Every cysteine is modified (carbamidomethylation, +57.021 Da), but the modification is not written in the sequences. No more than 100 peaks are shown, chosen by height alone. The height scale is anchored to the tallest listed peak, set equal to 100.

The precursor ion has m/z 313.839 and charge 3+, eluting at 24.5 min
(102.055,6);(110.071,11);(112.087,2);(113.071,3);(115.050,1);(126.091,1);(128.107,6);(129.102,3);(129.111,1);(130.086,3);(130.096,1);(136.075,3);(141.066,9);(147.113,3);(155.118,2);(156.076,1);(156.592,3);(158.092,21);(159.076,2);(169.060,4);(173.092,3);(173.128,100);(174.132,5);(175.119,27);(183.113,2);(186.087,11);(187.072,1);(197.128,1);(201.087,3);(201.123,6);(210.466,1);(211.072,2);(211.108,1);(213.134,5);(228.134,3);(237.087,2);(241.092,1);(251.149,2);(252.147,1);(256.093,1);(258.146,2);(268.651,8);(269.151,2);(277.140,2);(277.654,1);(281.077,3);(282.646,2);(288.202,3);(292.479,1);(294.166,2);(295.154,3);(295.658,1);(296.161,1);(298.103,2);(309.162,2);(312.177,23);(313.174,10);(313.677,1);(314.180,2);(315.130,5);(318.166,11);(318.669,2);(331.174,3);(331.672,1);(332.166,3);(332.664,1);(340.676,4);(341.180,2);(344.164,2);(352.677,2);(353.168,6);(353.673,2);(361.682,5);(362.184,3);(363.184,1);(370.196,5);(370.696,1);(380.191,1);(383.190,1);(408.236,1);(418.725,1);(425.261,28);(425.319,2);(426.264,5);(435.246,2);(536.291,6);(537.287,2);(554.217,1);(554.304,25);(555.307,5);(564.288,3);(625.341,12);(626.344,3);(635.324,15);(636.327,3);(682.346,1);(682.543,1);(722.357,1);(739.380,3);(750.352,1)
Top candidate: SLNAEIHR - high
Matched intensity: 70% | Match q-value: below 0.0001
Ion assignments: a2 at 173.128 | y3 at 425.261 | y1 at 175.119 | y4 at 554.304 | y2 at 312.177 | y1-NH3 at 158.092 | y5 at 625.341 | imm H at 110.071 | int(NA) at 186.087 | y4-H2O^2 at 268.651 | b2 at 201.123 | imm E at 102.055 | y4-H2O at 536.291 | a2 13C at 174.132 | y6^2 at 370.196 | y4 13C at 555.307 | int(NAE) at 315.130 | y6-NH3^2 at 361.682 | y3^2 at 213.134 | y3 13C at 426.264 | y6 at 739.380 | y2^2 at 156.592 | y2-NH3 at 295.154 | int(AE-CO) at 173.092 | int(AE) at 201.087 | int(EIH-H2O) at 362.184 | int(LN) at 228.134 | y5 13C at 626.344 | b2-H2O at 183.113 | imm R-NH3 at 112.087 | int(IH) at 251.149 | y4-H2O^2 13C at 269.151 | y2-H2O at 294.166 | y6-NH3 at 722.357 | y3-NH3 at 408.236 | y6^2 13C at 370.696 | y4^2 at 277.654 | int(EIH) at 380.191 | int(EIH-H2O) 13C at 363.184

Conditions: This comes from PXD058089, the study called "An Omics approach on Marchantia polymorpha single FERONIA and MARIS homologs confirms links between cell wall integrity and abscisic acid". Sample species: Marchantia polymorpha. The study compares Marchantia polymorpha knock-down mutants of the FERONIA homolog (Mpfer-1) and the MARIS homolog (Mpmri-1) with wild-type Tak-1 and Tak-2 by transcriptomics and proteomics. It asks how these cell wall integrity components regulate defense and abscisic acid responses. Conditions of this sample: run type: fraction series; material: thallus with rhizoids; pooled conditions: Tak-1, Tak-2, Mpfer-1, Mpmri-1; extract: strong cation exchange fractionation; fraction: SCX fraction 8. enzyme=trypsin. Acquisition details: instrument Q Exactive Plus, fragmentation HCD.